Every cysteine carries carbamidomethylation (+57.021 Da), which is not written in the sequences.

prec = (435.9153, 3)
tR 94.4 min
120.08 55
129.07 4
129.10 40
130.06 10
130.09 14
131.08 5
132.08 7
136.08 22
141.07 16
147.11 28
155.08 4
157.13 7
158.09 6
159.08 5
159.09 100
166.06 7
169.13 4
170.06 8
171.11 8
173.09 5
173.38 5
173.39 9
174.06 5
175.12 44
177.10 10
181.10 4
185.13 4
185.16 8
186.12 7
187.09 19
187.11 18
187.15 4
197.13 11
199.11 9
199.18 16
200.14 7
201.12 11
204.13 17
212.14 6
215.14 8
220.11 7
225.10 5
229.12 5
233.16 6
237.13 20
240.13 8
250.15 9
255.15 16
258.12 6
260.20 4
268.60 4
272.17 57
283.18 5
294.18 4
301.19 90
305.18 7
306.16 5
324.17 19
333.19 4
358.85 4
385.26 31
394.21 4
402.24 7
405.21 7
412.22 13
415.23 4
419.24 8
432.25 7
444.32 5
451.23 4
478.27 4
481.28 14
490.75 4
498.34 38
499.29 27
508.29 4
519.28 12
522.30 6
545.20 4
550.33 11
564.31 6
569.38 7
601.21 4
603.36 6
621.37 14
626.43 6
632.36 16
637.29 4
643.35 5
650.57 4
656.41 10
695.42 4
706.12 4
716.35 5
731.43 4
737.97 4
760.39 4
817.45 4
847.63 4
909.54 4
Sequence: VHSLIAWPTPGK, 99%
Mods: none; Monoisotopic mass: 1304.7241 Da; Matched intensity: 38%; Neutral mass: 1304.724 Da
Peak identities: 129.10 y1-H2O; 130.09 y1-NH3; 147.11 y1; 159.09 immonium W; 186.12 y2-H2O; 187.11 y2-NH3; 204.13 y2; 237.13 b2; 250.15 y5++; 283.18 y3-H2O; 301.19 y3; 306.16 b3-H2O; 324.17 b3; 402.24 y4; 419.24 b4-H2O; 481.28 y5-H2O; 499.29 y5; 550.33 b5; 603.36 b6-H2O; 621.37 b6

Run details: The sample: organism: human gut microbiota; material: fecal microbes (stool). Protein cleavage by trypsin. Spectra were recorded on Orbitrap Fusion using HCD fragmentation.